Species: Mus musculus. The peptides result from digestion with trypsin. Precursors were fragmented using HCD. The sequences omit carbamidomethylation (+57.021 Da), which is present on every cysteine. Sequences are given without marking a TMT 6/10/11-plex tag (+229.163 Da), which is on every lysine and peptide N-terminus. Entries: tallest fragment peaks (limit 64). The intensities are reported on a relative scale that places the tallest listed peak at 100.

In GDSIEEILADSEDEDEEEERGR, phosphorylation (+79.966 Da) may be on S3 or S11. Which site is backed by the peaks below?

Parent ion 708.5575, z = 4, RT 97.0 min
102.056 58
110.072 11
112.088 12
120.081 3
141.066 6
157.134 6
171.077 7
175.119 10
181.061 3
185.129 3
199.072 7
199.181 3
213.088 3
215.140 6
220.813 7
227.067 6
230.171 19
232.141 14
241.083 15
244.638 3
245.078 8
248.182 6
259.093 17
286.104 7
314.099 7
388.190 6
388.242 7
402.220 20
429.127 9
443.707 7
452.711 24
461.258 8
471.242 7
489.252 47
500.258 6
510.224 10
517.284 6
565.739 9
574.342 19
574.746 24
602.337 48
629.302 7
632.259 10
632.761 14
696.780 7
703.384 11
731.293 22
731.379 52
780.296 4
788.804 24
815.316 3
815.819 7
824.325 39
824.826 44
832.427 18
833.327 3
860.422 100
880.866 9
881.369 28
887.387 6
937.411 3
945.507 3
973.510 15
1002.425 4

With the modification at S11, the peptide reads GDSIEEILADS(ph)EDEDEEEERGR. The fragment evidence, b4 at 602.337, b5 at 731.379 and b6 at 860.422, agrees with S11 but not with S3.

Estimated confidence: almost certain, 99%
Peaks accounted for: 175.119 y1; 232.141 y2; 388.242 y3; 517.284 y4; 388.190 y6^2; 452.711 y7^2; 510.224 y8^2; 574.746 y9^2; 632.259 y10^2; 696.780 y11^2; 402.220 b2; 489.252 b3; 602.337 b4; 731.379 b5; 860.422 b6; 973.510 b7; 500.258 y4-17; 629.302 y5-17; 887.387 y7-17; 443.707 y7-18^2; 565.739 y9-18^2; 731.293 y12-98^2; 788.804 y13-98^2; 824.325 y14-98^2; 880.866 y15-98^2; 937.411 y16-98^2; 471.242 b3-18; 461.258 a3; 574.342 a4; 703.384 a5; 832.427 a6; 945.507 a7; 157.134 int LA-28; 185.129 int LA; 227.067 int ED-18; 241.083 int EE-18; 245.078 int ED; 259.093 int EE; 102.056 E immonium; 112.088 R-17 immonium; 230.171 tag ion; 632.761 y10^2 13C; 824.826 y14-98^2 13C